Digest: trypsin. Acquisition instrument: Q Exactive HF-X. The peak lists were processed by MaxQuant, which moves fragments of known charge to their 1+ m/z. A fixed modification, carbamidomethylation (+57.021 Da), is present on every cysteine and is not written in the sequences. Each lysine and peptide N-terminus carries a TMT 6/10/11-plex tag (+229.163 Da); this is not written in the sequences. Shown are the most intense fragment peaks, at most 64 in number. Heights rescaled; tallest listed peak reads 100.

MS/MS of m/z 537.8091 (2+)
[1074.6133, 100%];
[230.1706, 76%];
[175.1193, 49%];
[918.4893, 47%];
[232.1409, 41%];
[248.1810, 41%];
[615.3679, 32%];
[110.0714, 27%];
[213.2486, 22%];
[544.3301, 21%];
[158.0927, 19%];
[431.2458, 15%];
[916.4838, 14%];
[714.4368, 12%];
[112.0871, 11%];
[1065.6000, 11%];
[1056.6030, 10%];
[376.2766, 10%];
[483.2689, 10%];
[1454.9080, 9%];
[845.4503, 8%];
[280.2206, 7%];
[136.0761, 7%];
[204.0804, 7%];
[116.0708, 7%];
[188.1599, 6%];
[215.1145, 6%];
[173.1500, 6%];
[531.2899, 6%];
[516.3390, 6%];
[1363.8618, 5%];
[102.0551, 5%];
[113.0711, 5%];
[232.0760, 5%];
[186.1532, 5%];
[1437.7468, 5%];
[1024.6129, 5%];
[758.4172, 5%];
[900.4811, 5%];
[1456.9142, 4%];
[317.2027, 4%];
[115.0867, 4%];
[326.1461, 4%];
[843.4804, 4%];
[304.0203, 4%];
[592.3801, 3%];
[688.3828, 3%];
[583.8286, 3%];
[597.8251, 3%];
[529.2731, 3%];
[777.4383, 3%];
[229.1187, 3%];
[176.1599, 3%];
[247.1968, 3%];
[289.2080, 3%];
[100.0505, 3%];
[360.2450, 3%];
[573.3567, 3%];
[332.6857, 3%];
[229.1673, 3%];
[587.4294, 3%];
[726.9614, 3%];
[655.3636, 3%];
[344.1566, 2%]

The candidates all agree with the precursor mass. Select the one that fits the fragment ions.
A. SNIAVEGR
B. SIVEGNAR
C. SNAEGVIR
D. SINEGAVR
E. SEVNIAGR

A, i.e. SNIAVEGR. Matched b and y ion counts: 10 for A, 4 for B, 5 for C, 6 for D and 6 for E.

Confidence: high
Peaks accounted for:
102.0551: Imm-E
112.0871: Imm-R-NH3
158.0927: y1-NH3+
175.1193: y1+
215.1145: y2-NH3+
230.1706: cleaved tag
232.1409: y2+
289.2080: a1+
317.2027: b1+
344.1566: y3-NH3+
431.2458: b2+
516.3390: a3+
531.2899: y5+
544.3301: b3+
615.3679: b4+
714.4368: b5+
758.4172: y7+
843.4804: b6+
1074.6133: precursor+